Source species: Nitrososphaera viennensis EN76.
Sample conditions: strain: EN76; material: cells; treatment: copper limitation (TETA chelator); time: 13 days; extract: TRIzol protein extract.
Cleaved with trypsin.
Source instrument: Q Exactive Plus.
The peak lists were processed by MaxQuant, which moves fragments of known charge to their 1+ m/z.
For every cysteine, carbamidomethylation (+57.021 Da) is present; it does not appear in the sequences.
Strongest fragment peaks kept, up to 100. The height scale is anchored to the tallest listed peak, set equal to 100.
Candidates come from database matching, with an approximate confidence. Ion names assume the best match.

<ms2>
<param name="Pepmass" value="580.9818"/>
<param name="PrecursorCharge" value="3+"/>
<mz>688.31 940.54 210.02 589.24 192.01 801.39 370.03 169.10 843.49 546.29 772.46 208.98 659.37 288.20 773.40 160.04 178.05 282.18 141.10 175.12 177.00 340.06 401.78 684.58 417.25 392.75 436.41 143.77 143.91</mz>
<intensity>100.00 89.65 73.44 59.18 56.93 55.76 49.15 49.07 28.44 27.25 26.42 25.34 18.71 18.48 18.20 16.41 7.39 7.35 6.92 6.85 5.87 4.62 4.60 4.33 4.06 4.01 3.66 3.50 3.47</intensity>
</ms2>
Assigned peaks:
m/z 688.31: b6
m/z 940.54: y8
m/z 589.24: b5
m/z 801.39: b7
m/z 169.10: int PA
m/z 843.49: y7
m/z 546.29: y4
m/z 772.46: y6
m/z 659.37: y5
m/z 288.20: y2
m/z 773.40: a7
m/z 282.18: int IPA
m/z 141.10: int PA-CO
m/z 175.12: y1
m/z 417.25: y3
Proposed sequence: GRMEDVIPALIEELR
Est. probability: 99%
Runners-up: none found
Modified residues: none | Elemental formula: C75H129N21O24S | Mass error: -0.2 ppm | Matched intensity: 66% | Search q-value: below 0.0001 | Protein: Putative electron transfer flavoprotein, subunit alpha (etfA, A0A060HFD4) | Measured neutral mass: 1739.924 Da | Order not shown by the fragments: G1-D5